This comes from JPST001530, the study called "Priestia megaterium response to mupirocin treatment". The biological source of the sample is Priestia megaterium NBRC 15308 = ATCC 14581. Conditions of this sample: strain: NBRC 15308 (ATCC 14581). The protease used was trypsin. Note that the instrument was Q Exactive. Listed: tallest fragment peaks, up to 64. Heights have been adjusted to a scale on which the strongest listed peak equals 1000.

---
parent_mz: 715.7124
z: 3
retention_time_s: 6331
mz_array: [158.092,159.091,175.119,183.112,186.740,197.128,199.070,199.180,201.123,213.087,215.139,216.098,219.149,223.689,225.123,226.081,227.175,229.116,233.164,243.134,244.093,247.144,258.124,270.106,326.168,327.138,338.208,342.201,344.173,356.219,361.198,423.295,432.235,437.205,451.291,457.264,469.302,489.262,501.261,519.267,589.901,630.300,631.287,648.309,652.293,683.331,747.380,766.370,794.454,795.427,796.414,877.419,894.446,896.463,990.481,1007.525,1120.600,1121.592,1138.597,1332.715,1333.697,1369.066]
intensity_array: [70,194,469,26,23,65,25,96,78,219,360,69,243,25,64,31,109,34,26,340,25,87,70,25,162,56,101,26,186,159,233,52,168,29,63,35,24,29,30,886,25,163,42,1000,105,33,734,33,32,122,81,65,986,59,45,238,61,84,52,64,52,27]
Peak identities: 175.119 [y1] | 361.198 [y2] | 432.235 [y3] | 519.267 [y4] | 648.309 [y5] | 747.380 [y6] | 894.446 [y7] | 1007.525 [y8] | 243.134 [b2] | 356.219 [b3] | 469.302 [b4] | 1138.597 [b10] | 158.092 [y1-NH3] | 344.173 [y2-NH3] | 501.261 [y4-H2O] | 630.300 [y5-H2O] | 631.287 [y5-NH3] | 877.419 [y7-NH3] | 225.123 [b2-H2O] | 338.208 [b3-H2O] | 451.291 [b4-H2O] | 795.427 [b7-H2O] | 796.414 [b7-NH3] | 215.139 [a2] | 199.180 [internal IL-CO] | 201.123 [internal DL-CO] | 213.087 [internal PD] | 216.098 [internal NT] | 219.149 [internal FV-CO] | 226.081 [internal EN-H2O] | 227.175 [internal IL] | 229.116 [internal DL] | 244.093 [internal EN] | 247.144 [internal FV] | 258.124 [internal AW] | 326.168 [internal PDL] | 342.201 [internal DLL] | 159.091 [imm(W)]
Assignment: EILIENTPDLLFVESAWR
Chance of being right: 0.99
Close rivals: none found
Mods: none | Formula: C99H153N23O30 | Calculated mass: 2144.1154 Da | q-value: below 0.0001 | Protein: Glycosyl transferases group 1 family protein (BG04_3406, A0A0B6AVE4) | Residues: 218-235 | Species: Priestia megaterium | Measured neutral mass: 2144.115 Da